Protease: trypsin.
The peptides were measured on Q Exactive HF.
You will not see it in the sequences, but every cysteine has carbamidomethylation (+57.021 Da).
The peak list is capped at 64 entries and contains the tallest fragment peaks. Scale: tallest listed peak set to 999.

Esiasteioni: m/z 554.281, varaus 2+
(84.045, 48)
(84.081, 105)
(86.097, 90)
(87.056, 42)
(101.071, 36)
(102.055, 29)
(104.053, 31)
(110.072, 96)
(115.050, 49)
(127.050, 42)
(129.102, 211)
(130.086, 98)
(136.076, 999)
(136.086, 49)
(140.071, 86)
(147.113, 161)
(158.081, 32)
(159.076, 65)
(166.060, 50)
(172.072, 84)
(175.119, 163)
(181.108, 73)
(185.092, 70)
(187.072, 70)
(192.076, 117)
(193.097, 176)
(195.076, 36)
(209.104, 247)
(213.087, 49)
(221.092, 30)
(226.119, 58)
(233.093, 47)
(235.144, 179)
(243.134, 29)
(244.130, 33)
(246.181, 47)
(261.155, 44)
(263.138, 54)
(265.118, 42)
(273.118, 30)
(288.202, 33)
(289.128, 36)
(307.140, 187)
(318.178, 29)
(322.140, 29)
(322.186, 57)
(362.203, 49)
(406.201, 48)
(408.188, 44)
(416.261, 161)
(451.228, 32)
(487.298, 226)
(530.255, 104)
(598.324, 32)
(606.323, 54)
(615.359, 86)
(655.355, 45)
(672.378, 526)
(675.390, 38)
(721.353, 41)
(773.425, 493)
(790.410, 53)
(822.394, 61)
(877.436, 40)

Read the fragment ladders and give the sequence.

The precursor at m/z 554.281, charge 2+, has a neutral mass of 1106.547 Da.

y series from the C-terminal end, starting value H2O + H+ (19.018):
y1 175.119: +156.101 = R
y2 288.202: +113.083 = L/I
y? 416.261: +128.059 = a gap (could be Q, or A + G, in either order)
y? 487.298: +71.037 = A
y? 615.359: +128.061 = Q
y? 672.378: +57.019 = G
y? 773.425: +101.047 = T
Taking the last y ion from MH+ leaves 334.13 = unidentified residues

b ladder, read from the N-terminal end, beginning with a proton (1.007):
b? 115.050: +114.043 = maybe N, or G + G
b? 172.072: +57.022 = G

Given the precursor mass, the b ion at 172.072 and the y ion at 773.425 break bonds that are 163.06 apart: Y

These singly charged ions give only part of the sequence: (114.043 Da)GYTGQA(128.059 Da)LR. Leu and Ile weigh the same, so both are written L.

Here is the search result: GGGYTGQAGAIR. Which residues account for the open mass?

The gap of 114.043 is GG, calculated 114.043.
The gap of 128.059 is GA, calculated 128.059.
Whole peptide: calculated 1106.547 Da, measured 1106.547.

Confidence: high
Peak annotations: y1 +R at 175.119, y2 +I at 288.202, y4 +GA at 416.261, y5 +A at 487.298, y6 +Q at 615.359, y7 +G at 672.378, y8 +T at 773.425, b2 +GG at 115.050, b3 +G at 172.072, y6-NH3 at 598.324, y7-NH3 at 655.355, a2 at 87.056, TG internal at 159.076, GY-CO internal at 193.097, GY internal at 221.092, YT internal at 265.118, GYT internal at 322.140, immonium Q-NH3 at 84.045, immonium L/I at 86.097, immonium Q at 101.071, immonium Y at 136.076